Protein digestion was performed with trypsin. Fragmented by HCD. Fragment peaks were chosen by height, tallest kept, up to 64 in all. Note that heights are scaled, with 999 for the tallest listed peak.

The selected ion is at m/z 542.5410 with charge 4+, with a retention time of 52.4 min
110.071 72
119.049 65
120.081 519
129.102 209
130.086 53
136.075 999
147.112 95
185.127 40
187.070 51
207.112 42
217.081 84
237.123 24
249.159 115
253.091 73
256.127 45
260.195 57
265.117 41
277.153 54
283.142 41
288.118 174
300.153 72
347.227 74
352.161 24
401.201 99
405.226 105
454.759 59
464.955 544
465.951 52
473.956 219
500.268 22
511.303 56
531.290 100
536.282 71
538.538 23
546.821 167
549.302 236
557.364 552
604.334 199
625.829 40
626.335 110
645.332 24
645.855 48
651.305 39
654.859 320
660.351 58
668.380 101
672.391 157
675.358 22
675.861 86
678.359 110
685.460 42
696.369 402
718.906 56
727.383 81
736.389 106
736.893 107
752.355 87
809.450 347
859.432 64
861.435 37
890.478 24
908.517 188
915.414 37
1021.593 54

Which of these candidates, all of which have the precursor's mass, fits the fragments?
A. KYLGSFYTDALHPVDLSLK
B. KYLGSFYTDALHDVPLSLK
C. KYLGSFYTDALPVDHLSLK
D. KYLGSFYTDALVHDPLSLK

D. Matched b and y ions by option: 14 for A, 15 for B, 14 for C and 18 for D.

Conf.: 99%
Marked peaks: {"Y immonium": 136.075, "y5": 557.364, "F immonium": 120.081, "b6": 696.369, "y7": 809.450, "y12++": 654.859, "b5": 549.302, "y1-H2O": 129.102, "y11++": 604.334, "y8": 908.517, "internal-TDA": 288.118, "y10++": 546.821, "y6": 672.391, "internal-YL-CO": 249.159, "b6-H2O": 678.359, "y13++ 13C": 736.893, "y13++": 736.389, "y7++": 405.226, "b5-H2O": 531.290, "internal-TDAL": 401.201, "y1": 147.112, "internal-TD": 217.081, "y13-H2O++": 727.383, "y3": 347.227, "internal-HD": 253.091, "H immonium": 110.071, "internal-DAL": 300.153, "b7": 859.432, "y8++": 454.759, "y2": 260.195, "y9++": 511.303, "internal-YL": 277.153, "y9": 1021.593, "y1-NH3": 130.086, "internal-DA": 187.070, "y12-H2O++": 645.855, "internal-YT": 265.117, "internal-AL": 185.127, "internal-VHD": 352.161, "internal-YT-CO": 237.123}